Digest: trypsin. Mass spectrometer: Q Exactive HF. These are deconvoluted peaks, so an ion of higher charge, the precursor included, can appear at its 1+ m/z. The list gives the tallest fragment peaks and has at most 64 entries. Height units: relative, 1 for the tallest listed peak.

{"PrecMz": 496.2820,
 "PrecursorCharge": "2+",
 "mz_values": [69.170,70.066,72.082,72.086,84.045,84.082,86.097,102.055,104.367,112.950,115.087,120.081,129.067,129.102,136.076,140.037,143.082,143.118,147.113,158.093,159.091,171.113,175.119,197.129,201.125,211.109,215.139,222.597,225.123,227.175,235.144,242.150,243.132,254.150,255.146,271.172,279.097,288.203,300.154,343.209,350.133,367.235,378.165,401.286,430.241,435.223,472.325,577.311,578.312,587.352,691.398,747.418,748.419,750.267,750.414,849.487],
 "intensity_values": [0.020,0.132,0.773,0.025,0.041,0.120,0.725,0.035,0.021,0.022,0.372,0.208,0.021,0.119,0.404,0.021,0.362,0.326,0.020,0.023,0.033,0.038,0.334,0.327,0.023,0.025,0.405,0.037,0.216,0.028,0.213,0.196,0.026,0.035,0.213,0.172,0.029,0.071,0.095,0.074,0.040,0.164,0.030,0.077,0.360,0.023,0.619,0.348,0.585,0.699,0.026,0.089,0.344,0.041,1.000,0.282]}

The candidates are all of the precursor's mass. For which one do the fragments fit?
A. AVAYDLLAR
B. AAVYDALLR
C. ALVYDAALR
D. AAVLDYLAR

Result: B, AAVYDALLR.

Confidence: confident
Peak assignments:
mz,ion
72.082,imm(V)
86.097,imm(L/I)
115.087,a2
136.076,imm(Y)
143.082,b2
143.118,int AV-CO
158.093,y1-NH3
171.113,int AV
175.119,y1
227.175,int LL
242.150,b3
279.097,int YD
288.203,y2
300.154,int DAL
350.133,int YDA
378.165,int VYD
401.286,y3
472.325,y4
587.352,y5
750.414,y6
849.487,y7